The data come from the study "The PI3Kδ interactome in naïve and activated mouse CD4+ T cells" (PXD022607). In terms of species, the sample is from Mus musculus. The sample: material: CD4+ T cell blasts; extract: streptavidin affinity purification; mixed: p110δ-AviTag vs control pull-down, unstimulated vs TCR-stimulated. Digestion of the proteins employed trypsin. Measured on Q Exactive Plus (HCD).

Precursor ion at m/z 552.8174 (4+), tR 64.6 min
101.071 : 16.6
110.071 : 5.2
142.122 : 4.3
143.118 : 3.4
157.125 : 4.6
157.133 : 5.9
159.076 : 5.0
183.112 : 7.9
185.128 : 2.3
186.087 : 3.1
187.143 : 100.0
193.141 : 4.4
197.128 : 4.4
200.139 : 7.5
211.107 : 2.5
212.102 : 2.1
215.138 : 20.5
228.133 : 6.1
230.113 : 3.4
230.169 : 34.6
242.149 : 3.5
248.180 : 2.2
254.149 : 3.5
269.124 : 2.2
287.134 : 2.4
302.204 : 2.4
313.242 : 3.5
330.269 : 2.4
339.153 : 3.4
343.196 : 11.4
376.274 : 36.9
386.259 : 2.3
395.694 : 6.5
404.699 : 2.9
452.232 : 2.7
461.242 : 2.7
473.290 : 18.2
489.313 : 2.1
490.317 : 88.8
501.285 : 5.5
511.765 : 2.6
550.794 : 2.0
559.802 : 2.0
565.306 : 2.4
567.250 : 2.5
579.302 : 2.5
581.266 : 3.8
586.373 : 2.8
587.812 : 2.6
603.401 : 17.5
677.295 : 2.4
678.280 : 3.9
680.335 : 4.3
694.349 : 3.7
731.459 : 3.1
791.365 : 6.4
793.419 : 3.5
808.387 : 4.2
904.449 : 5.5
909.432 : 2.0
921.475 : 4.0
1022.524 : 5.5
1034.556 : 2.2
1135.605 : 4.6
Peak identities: 376.274 -> y1 +K(tmt), 490.317 -> y2 +N, 603.401 -> y3 +L, 302.204 -> y3++, 731.459 -> y5 +GA, 215.138 -> b2 +TI, 343.196 -> b3 +Q, 909.432 -> b8, 1022.524 -> b9 +L, 511.765 -> b9++, 1135.605 -> b10 +I, 473.290 -> y2-NH3, 586.373 -> y3-NH3, 197.128 -> b2-H2O, 187.143 -> a2, 157.133 -> int. AL-CO, 159.076 -> int. TG, 185.128 -> int. AL, 186.087 -> int. GAG, 200.139 -> int. QV-CO, 212.102 -> int. TGA-H2O, 228.133 -> int. QV, 230.113 -> int. TGA, 242.149 -> int. IQ, 287.134 -> int. TGAG, 101.071 -> imm. Q, 110.071 -> imm. H, 230.169 -> intact tag
Best match: TIQVENSHLILTGAGALNK(tmt) (confident)
Formula: C94[13C]4H167N26[15N]O30 | Monoisotopic mass: 2207.2477 Da | Precursor mass error: -3.2 ppm | Matched intensity: 77% | Bonds covered: 9 of 18 | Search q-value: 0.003 | From protein: Acetyl-CoA carboxylase 1 (Acaca, Q5SWU9) | Position in protein: 1837-1855 | Precursor neutral mass: 2207.240 Da | Residues whose order the peaks leave open: T1-I2, V4-H8, L11-A14, G15-A16